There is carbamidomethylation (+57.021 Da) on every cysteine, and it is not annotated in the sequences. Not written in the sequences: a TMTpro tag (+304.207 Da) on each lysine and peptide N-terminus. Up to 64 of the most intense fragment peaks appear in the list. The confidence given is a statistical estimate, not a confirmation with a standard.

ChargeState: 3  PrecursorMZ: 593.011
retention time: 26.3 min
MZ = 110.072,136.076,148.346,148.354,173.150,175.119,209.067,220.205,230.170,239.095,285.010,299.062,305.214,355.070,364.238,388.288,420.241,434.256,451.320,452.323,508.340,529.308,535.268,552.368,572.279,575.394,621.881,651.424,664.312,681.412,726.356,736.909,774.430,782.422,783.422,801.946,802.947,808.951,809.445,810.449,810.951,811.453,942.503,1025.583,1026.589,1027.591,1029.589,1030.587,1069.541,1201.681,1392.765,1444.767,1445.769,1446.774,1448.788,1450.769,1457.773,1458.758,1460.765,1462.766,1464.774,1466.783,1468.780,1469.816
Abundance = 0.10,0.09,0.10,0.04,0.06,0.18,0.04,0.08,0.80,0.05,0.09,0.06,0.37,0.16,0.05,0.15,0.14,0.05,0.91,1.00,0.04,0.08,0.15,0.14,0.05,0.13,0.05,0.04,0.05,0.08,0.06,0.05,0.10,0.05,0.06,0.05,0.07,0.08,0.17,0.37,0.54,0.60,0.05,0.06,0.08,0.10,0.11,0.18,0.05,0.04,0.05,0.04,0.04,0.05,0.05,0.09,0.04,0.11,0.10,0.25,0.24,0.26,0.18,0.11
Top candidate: DDEKETK
P(correct): 0.99
Bonds covered: 6 of 6; Measured neutral mass: 1776.011 Da; Order not shown by the fragments: none
Assigned peaks: 305.214 cleaved tag, 420.241 b1, 451.320 y1, 535.268 b2, 552.368 y2, 621.881 y5++, 664.312 b3, 681.412 y3

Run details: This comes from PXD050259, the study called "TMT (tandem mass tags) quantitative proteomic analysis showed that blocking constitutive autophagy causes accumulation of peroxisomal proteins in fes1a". Derived from Arabidopsis thaliana. Digestion protease: trypsin. Measured on Q Exactive HF (HCD).